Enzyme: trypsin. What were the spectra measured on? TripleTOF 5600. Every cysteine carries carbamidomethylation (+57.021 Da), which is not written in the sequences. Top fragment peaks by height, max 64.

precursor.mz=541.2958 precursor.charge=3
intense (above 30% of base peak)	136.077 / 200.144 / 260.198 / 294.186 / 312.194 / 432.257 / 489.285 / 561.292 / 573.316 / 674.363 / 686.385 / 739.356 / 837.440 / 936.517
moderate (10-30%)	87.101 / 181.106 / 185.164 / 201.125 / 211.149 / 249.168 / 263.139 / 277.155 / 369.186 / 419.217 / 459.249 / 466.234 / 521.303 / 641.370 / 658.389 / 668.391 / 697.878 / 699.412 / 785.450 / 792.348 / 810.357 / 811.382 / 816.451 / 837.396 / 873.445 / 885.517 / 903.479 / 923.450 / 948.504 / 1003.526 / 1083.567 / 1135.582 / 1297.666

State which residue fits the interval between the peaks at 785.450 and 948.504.
The separation is 163.054, consistent with tyrosine (Y) at residue mass 163.063.

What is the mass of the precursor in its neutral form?
It comes to 1620.866 Da, via (m/z − 1.00728) × 3.

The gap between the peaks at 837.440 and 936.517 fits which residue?
Gap 99.077: valine (V), residue mass 99.068.

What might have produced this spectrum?
NLPTIFVYLEGDIK (99%)

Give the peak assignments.
y2 260.198
y5 561.292
y6 674.363
y7 837.440
y7²⁺ 419.217
y8 936.517
y9 1083.567
y12²⁺ 697.878
b6 686.385
b7 785.450
b8 948.504
b5-H2O 521.303
a6 658.389
internal-VY 263.139
internal-YL 277.155
Y immonium 136.077

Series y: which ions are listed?
y2, y5, y6, y7, y8, y9 and y12.

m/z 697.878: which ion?
That's y12²⁺ at m/z 697.878, in other words the last 12 residues (PTIFVYLEGDIK), charge 2+.

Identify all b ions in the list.
b6, b7 and b8.

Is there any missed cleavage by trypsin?
None were missed.